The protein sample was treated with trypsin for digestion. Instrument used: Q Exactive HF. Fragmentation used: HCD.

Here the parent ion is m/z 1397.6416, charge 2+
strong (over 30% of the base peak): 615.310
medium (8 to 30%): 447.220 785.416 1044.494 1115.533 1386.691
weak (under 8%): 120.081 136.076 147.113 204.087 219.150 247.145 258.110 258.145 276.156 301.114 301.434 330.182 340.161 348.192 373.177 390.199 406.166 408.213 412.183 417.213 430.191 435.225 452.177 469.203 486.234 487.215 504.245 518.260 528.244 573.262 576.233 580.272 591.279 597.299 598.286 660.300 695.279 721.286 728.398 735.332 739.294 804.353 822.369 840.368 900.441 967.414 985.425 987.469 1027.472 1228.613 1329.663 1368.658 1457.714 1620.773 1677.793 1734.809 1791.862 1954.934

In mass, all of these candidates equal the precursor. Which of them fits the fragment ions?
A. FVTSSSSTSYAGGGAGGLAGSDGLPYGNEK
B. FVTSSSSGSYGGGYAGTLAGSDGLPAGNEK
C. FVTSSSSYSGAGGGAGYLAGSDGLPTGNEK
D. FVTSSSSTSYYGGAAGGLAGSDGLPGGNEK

Option B: FVTSSSSGSYGGGYAGTLAGSDGLPAGNEK.

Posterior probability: 99%
Peak identities: 120.081 (F immonium) | 136.076 (Y immonium) | 147.113 (y1) | 219.150 (a2) | 247.145 (b2) | 258.145 (y2-18) | 276.156 (y2) | 301.114 (int. GNE) | 330.182 (b3-18) | 340.161 (int. PAGN) | 348.192 (b3) | 373.177 (y3-17) | 390.199 (y3) | 417.213 (b4-18) | 430.191 (y4-17) | 435.225 (b4) | 447.220 (y4) | 469.203 (int. PAGNE) | 504.245 (b5-18) | 518.260 (y5) | 591.279 (b6-18) | 597.299 (y6-18) | 598.286 (y6-17) | 615.310 (y6) | 728.398 (y7) | 735.332 (b8-18) | 785.416 (y8) | 822.369 (b9-18) | 840.368 (b9) | 900.441 (y9) | 985.425 (b10-18) | 987.469 (y10) | 1027.472 (y11-17) | 1044.494 (y11) | 1115.533 (y12) | 1228.613 (y13) | 1329.663 (y14) | 1368.658 (y15-18) | 1386.691 (y15) | 1457.714 (y16) | 1620.773 (y17) | 1677.793 (y18) | 1734.809 (y19) | 1791.862 (y20) | 1954.934 (y21)